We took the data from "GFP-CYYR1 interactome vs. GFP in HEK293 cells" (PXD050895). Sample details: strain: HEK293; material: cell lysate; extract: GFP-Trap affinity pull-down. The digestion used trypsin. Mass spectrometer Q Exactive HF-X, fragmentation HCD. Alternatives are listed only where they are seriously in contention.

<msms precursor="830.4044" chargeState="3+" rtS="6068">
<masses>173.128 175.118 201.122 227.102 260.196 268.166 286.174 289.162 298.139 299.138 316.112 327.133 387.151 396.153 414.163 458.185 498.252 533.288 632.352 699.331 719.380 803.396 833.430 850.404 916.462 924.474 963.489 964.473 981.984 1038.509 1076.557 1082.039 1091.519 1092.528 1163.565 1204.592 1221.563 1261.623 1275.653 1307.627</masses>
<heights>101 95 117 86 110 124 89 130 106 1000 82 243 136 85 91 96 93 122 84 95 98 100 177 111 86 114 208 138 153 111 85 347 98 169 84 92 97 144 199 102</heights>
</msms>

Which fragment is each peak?
| m/z | ion |
|---|---|
| 173.13 | internal-SL-CO |
| 201.12 | internal-SL |
| 260.20 | y2+ |
| 299.14 | a2+ |
| 327.13 | b2+ |
| 396.15 | b3-H2O+ |
| 414.16 | b3+ |
| 803.40 | y14++ |
| 924.47 | y16++ |
| 981.98 | y17++ |
| 1038.51 | y18++ |
| 1082.04 | y19++ |
| 1091.52 | y9+ |
| 1163.57 | y20++ |
| 1204.59 | y10+ |
| 1261.62 | y11+ |

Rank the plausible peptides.
YYSLDELSEKGIEDDLMDLIK
Reliability: 99%
Probably mixed in: HKGFAFVEYEVPEAAQLALEQMNSVMLGGR/4 at m/z 831.17, with y1+ 175.12, y3+ 289.16, y6+ 632.35, y7+ 719.38, y8+ 833.43, b8+ 916.46, y10+ 1092.53, y11+ 1221.56, b11+ 1307.63